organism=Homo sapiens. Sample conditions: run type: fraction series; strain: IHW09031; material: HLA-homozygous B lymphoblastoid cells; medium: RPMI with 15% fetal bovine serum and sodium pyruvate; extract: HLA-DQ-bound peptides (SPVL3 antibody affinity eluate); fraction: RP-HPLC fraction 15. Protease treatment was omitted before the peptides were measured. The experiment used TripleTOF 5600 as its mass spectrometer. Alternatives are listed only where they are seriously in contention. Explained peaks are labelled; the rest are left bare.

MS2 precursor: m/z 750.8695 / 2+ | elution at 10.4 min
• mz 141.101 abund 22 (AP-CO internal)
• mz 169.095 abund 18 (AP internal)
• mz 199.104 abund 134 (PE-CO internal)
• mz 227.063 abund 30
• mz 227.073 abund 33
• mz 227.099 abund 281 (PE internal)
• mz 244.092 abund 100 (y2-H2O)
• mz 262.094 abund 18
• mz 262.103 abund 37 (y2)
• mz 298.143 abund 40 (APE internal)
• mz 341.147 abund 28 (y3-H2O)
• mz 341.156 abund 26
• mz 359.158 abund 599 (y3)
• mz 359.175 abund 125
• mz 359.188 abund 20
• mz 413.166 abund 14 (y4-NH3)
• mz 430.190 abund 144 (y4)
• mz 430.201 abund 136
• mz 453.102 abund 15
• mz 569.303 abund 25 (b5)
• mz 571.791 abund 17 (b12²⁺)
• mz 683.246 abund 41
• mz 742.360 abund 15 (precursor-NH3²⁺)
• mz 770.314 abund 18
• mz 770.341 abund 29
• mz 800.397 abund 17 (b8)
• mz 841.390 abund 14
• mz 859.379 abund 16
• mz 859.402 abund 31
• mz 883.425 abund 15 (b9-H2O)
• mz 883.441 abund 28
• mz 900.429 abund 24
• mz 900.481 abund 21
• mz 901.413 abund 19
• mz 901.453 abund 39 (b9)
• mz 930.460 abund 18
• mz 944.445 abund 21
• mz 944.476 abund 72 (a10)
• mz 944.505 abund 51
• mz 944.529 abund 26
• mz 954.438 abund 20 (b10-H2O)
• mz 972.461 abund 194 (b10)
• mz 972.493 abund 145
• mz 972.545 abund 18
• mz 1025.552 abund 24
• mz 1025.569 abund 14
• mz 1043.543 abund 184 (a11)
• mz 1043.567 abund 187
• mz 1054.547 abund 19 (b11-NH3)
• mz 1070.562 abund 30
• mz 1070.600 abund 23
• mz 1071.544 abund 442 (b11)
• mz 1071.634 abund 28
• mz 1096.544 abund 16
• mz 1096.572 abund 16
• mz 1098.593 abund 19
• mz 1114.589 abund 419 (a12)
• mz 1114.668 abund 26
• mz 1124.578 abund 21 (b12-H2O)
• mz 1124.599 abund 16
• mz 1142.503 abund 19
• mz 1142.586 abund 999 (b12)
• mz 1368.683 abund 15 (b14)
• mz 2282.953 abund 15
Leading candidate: LPSRDSSGTAVAPEN
Estimated confidence: 0.99
Alternative assignments: nothing close
Modifications: none; Precursor mass error: +1.9 ppm; Backbone bonds with an ion: 8 of 14; From protein: NEDD4-like E3 ubiquitin-protein ligase WWP2 (WWP2, O00308); Protein's organism: Homo sapiens; Neutral mass: 1499.724 Da